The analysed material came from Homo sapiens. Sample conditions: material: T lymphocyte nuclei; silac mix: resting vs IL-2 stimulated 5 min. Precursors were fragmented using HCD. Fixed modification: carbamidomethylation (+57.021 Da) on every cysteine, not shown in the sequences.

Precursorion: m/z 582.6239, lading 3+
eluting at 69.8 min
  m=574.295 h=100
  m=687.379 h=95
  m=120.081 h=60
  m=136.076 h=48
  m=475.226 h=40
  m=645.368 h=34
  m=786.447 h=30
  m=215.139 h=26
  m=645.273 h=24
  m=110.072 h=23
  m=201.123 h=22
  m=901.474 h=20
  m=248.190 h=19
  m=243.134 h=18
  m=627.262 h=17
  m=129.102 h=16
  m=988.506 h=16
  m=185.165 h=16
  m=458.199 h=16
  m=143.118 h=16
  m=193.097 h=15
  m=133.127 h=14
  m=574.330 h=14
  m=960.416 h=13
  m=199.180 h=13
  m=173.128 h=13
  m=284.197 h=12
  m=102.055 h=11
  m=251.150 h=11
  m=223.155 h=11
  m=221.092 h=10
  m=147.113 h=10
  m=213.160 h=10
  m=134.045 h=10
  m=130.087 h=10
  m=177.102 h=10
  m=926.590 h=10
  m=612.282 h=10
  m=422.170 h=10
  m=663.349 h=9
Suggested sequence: LEGTEDLSDVLVRQGD
Assignment confidence: very high
Could also be: none found
Modifications: none; Elemental formula: C72H120N20O30; Error: +1.1 ppm; Protein: Condensin complex subunit 2 (NCAPH, Q15003)
Peak annotations: 574.295 y5; 687.379 y6; 475.226 y4; 786.447 y7; 215.139 a2; 645.273 b6; 201.123 LS internal; 901.474 y8; 243.134 b2; 627.262 b6-H2O; 988.506 y9; 185.165 VL-CO internal; 458.199 y4-NH3; 960.416 b9; 173.128 LS-CO internal; 102.055 imm E; 213.160 VL internal; 134.045 y1